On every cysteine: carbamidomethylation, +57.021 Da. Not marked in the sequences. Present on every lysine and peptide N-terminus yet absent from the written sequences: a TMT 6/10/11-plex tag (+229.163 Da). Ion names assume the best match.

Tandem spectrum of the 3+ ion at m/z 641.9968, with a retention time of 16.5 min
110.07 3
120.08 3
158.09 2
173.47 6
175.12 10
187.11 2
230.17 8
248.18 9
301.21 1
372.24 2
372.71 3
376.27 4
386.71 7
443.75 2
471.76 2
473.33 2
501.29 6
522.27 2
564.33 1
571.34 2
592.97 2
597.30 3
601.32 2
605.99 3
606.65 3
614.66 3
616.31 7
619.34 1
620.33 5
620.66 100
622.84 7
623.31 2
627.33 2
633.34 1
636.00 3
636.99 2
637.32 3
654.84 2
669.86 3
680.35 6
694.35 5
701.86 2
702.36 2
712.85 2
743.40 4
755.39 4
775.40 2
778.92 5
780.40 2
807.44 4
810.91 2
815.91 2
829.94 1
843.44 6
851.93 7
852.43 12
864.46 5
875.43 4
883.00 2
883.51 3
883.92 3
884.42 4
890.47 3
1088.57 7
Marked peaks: [(175.12, "y1 +R"), (522.27, "y4 +FAE"), (623.31, "y5 +T"), (694.35, "y6 +A"), (807.44, "y7 +L"), (654.84, "y11 2+"), (301.21, "b1 +A"), (372.24, "b2 +A"), (501.29, "b3 +E"), (616.31, "b4 +D"), (386.71, "b5 2+ +R"), (701.86, "b11 2+"), (775.40, "b12 2+ +F"), (810.91, "b13 2+ +A"), (875.43, "b14 2+ +E"), (158.09, "y1-NH3"), (890.47, "y8-CH4SO"), (1088.57, "y10-CH4SO"), (622.84, "y11-CH4SO 2+"), (755.39, "b5-NH3"), (852.43, "b6-NH3"), (620.66, "p-CH4SO 3+"), (636.00, "p-H2O 3+"), (120.08, "imm. F"), (230.17, "tag ion"), (702.36, "b11 2+ iso1")]
Best match: AAEDRPTM(+15.99)LATFAER 0.99
Formula: C79[13C]4H135N22[15N]O27S; Precursor error: -1.9 ppm; Share of listed intensity explained: 63%; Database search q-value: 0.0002; Source protein: Porphobilinogen deaminase (CTHT_0027800, G0S786); Position in protein: 238-252; Taxon: Chaetomium thermophilum; Neutral mass: 1922.969 Da

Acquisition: The sample comes from Thermochaetoides thermophila. Recorded for this sample: strain: CGMCC 3.17990; material: mycelium; medium: CCM medium; time: 3 days growth; temperature: 30, 50 and 55 °C mixed in one TMT set; fraction: 15. Enzyme: trypsin. Spectra were recorded on Q Exactive Plus using HCD fragmentation.